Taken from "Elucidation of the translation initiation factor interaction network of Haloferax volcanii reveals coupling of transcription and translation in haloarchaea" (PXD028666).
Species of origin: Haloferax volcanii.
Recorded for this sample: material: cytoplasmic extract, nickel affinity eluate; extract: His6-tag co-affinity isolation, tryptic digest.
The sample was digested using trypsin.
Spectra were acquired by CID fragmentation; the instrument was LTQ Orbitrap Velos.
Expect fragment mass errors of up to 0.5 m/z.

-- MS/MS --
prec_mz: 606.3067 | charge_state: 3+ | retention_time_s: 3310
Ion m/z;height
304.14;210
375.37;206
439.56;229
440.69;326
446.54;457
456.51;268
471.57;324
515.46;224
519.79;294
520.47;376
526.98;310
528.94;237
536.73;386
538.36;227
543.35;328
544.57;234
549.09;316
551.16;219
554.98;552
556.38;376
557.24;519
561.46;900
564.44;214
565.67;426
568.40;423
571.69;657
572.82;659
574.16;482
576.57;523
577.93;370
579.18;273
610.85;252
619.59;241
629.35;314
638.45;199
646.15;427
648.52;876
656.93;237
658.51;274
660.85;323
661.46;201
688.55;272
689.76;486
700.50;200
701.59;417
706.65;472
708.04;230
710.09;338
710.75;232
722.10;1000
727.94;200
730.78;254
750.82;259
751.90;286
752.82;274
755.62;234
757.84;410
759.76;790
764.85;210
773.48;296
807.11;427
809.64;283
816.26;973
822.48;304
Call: SVIVGRDEEALSDAAER
Confidence: almost certain
PTMs: none
Intensity explained: 28%
Residues whose order the peaks leave open: S1-V2, R6-A10, E16-R17
Annotation: 304.14 = y2, 375.37 = y3, 446.54 = y4, 456.51 = b5, 528.94 = b10++, 561.46 = y5, 648.52 = y6, 710.09 = y13++, 722.10 = b14++, 757.84 = b15++, 759.76 = y14++, 816.26 = y15++